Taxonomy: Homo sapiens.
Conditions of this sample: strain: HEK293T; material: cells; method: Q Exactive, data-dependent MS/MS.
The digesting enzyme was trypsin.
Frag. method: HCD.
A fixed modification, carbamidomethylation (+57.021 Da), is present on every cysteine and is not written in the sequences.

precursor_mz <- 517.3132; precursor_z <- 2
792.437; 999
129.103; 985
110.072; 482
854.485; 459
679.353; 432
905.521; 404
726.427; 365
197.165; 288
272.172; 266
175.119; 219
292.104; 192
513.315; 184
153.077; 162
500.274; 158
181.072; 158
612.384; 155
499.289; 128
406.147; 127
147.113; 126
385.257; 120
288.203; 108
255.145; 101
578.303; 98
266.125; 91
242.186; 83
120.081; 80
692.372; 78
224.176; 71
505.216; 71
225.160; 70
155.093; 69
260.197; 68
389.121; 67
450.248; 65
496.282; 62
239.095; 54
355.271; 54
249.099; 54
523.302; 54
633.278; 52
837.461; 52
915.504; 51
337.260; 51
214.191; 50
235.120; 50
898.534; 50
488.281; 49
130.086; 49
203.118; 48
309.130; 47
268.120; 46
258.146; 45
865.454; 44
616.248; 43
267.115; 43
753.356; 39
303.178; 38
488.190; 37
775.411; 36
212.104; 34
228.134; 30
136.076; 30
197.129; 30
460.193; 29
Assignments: Imm-F 120.081; y1 175.119; a2 214.191; b2-H2O 224.176; b2-NH3 225.160; b2 242.186; y2 303.178; b3-H2O 337.260; b3 355.271; y3 450.248; y4 578.303; y5 679.353; y6-NH3 775.411; y6 792.437; y7 905.521
Best hit: KIITQFQR
Certainty: 0.99
Next best: none close
PTMs: none
Monoisotopic mass: 1032.6080 Da
Protein match: Apoptotic protease-activating factor 1 (APAF1, O14727)
Position in protein: 459-466
Observed mass: 1032.612 Da
Residues the ladder does not order: none